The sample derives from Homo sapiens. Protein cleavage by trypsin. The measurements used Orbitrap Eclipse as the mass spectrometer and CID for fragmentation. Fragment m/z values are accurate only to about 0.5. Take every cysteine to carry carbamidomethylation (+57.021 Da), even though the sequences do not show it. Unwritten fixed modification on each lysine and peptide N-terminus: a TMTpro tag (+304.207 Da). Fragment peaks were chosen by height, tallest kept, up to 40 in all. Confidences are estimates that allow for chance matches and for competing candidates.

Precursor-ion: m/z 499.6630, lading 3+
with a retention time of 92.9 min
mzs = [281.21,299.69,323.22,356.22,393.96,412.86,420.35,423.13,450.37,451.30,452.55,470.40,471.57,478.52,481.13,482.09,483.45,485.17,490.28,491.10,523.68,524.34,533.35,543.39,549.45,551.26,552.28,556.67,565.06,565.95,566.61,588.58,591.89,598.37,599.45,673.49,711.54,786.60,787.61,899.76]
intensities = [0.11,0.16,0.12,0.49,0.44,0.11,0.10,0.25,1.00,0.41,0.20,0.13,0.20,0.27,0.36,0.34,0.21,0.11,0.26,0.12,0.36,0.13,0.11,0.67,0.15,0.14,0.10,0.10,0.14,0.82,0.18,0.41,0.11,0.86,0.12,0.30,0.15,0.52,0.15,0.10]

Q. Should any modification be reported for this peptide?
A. Modified: yes (oxidation on M7).

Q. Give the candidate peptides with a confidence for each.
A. ILAAIIM[+15.9949]K
Chance of being right: 99%

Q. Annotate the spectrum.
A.
299.69	y2^2
356.22	y3^2
393.96	b5^2
412.86	y4^2
450.37	b6^2
451.30	y1
523.68	b7^2
598.37	y2
599.45	y2+i
673.49	b4
711.54	y3
786.60	b5
787.61	b5+i
899.76	b6

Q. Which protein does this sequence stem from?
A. Double-stranded RNA-specific adenosine deaminase (ADAR, P55265), residues 868 to 875.

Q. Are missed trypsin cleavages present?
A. Zero.

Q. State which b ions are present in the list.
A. b4, b5, b6 and b7.

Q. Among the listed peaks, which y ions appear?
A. y1, y2, y3 and y4.